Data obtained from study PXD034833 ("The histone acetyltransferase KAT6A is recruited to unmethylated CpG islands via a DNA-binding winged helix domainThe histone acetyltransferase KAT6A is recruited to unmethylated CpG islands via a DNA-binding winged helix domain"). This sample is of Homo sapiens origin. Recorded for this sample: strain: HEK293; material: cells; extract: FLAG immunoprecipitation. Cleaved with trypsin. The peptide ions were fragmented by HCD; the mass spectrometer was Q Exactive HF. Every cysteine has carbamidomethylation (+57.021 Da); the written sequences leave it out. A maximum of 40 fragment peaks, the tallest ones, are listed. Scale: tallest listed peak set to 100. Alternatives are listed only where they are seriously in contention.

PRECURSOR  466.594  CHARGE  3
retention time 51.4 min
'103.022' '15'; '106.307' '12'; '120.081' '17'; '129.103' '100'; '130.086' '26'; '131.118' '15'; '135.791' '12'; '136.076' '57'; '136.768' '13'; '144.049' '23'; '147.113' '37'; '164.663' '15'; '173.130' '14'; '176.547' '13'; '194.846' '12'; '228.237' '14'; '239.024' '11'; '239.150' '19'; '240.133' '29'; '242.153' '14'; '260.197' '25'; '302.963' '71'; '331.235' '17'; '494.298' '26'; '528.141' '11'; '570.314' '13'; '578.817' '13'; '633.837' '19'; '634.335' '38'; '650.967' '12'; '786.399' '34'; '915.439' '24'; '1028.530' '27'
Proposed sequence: LQKLEYEYALK 0.99
Theoretical neutral mass: 1396.7602 Da
Residues whose order the peaks leave open: L1-Q2, Y6-E7
What each peak is: y1-H2O (129.103), y1-NH3 (130.086), immonium Y (136.076), y1 (147.113), b2 (242.153), y2 (260.197), y3 (331.235), y4 (494.298), y9++ (578.817), y10-H2O++ (633.837), y10-NH3++ (634.335), y6 (786.399), y7 (915.439), y8 (1028.530)